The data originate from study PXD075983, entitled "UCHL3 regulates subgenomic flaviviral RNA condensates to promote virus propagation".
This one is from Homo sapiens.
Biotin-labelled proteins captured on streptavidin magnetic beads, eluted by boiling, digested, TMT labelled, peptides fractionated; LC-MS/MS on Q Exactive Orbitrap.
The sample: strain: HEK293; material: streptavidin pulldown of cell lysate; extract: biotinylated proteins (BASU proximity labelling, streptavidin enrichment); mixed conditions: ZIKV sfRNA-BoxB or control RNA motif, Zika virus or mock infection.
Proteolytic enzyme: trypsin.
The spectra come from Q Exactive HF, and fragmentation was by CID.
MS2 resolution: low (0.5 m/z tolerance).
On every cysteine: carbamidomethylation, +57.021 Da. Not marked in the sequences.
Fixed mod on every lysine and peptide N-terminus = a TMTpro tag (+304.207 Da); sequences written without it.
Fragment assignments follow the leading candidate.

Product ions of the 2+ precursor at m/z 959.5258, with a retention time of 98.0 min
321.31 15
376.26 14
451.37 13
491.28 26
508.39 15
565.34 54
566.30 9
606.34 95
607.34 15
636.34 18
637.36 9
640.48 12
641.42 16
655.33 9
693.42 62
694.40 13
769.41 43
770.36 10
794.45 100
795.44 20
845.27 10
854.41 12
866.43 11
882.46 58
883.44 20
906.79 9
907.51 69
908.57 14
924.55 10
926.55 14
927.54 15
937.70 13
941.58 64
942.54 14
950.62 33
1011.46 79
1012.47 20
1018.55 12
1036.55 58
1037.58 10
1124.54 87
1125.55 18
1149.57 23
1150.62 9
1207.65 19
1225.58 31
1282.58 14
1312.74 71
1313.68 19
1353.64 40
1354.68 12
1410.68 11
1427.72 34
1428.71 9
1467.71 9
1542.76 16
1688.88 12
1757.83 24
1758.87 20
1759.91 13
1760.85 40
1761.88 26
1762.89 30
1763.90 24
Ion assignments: y(1) at 451.37, y(2) at 508.39, y(3) at 565.34, y(4) at 636.34, y(5) at 693.42, y(6) at 794.45, y(7) at 907.51, y(8) at 1036.55, y(9) at 1149.57, y(10) at 1312.74, y(11) at 1427.72, y(12) at 1542.76, b(1) at 376.26, b(2) at 491.28, b(3) at 606.34, b(4) at 769.41, b(5) at 882.46, b(6) at 1011.46, b(7) at 1124.54, b(8) at 1225.58, b(9) at 1282.58, b(10) at 1353.64, b(11) at 1410.68, b(12) at 1467.71, y(8)-18 at 1018.55, b(8)-18 at 1207.65, a(5) at 854.41, parent-18^2+ at 950.62, y(3) iso1 at 566.30, b(3) iso1 at 607.34, y(4) iso1 at 637.36, y(5) iso1 at 694.40, b(4) iso1 at 770.36, y(6) iso1 at 795.44, b(5) iso1 at 883.44, y(7) iso1 at 908.57, b(6) iso1 at 1012.47, y(8) iso1 at 1037.58, b(7) iso1 at 1125.55, y(9) iso1 at 1150.62, y(10) iso1 at 1313.68, b(10) iso1 at 1354.68, y(11) iso1 at 1428.71
Proposed peptide: ADDYIEITGAGGK
Posterior probability: 0.99
Other candidates: nothing close
Mods: only the fixed ones; Molecular formula: C72[13C]14H138N16[15N]4O28; Calculated monoisotopic mass: 1917.0341 Da; Precursor mass error: +1.6 ppm; Backbone bonds with an ion: 12 of 12; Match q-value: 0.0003; Protein: Deoxynucleoside triphosphate triphosphohydrolase SAMHD1 (SAMHD1, Q9Y3Z3); Position in protein: 393-405; Organism: Homo sapiens; Observed mass: 1917.037 Da; Order not fixed by the main ion series: none